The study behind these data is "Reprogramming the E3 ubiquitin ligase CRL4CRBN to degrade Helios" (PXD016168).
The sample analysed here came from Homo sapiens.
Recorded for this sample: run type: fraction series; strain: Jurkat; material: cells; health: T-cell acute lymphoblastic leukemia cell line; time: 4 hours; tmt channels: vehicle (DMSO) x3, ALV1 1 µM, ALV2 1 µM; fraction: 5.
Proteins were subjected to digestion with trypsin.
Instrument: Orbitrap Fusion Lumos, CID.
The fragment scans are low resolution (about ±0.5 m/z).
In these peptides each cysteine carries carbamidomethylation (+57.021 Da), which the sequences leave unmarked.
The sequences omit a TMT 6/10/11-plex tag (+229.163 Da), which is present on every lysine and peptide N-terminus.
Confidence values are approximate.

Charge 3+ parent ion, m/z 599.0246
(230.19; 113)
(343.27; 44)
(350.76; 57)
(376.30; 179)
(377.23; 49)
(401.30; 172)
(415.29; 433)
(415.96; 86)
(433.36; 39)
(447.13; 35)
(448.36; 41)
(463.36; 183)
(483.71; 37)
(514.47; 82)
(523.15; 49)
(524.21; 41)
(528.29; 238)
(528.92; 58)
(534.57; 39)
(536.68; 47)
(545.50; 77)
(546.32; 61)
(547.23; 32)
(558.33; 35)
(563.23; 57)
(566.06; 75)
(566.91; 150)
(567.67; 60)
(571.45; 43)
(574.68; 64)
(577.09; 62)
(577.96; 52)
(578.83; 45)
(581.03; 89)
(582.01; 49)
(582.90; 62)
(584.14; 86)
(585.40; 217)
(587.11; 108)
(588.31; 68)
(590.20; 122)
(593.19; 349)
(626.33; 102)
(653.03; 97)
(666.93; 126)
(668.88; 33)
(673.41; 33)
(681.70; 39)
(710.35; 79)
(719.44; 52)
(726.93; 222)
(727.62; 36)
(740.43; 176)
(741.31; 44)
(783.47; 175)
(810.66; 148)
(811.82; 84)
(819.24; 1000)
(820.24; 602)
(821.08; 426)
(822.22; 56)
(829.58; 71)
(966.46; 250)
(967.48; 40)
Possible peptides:
  IKEPENYSK (prob. 0.99)
Precursor mass error: +1.3 ppm
Explained intensity: 36%
Cleavages seen: 7 of 8
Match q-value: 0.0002
From protein: DNA-dependent metalloprotease SPRTN (SPRTN, Q9H040)
Protein positions: 212-220
Labelled peaks:
415.29 b3^2+
593.19 prec-H2O^3+
966.46 y6
528.29 b5^2+
726.93 y8^2+
585.40 b6^2+
463.36 y2
376.30 y1
740.43 y4
666.93 b7^2+
626.33 y3
829.58 b3
350.76 b2^2+
377.23 y1 13C
741.31 y4 13C
343.27 b1
967.48 y6 13C
483.71 y6^2+